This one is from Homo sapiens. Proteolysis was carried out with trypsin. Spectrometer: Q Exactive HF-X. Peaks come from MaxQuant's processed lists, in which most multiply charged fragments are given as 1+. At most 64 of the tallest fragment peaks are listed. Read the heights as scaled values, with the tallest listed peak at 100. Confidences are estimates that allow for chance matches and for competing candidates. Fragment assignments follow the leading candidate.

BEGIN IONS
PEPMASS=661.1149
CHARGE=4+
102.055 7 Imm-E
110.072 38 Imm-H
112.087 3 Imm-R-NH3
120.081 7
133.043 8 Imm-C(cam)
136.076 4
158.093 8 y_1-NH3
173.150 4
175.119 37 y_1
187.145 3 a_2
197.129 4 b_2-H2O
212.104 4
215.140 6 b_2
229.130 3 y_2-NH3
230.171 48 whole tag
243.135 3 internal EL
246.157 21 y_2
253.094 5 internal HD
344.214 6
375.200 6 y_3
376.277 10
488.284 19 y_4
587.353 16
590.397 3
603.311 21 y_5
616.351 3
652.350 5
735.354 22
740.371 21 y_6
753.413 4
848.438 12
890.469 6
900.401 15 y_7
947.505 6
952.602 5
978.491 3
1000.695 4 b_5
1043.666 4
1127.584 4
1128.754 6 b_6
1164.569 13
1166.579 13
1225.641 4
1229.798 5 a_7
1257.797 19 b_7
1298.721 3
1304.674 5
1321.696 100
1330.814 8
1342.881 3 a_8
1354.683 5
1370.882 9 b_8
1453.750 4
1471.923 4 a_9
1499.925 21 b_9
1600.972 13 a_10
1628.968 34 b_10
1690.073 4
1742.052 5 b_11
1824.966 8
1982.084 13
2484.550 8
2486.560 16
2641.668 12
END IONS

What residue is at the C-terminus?
R = arginine.

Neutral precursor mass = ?
Neutral mass = 4 × (m/z − 1.00728) = 2640.430 Da.

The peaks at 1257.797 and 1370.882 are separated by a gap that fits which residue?
The gap comes to 113.085. The residue that fits is leucine or isoleucine (L/I), residue mass 113.084.

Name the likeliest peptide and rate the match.
LTAK[TMT6plex]K[TMT6plex]QELEEIC[Carbamidomethyl]HDLEAR
Confidence: high, 99%
Alternatives: none found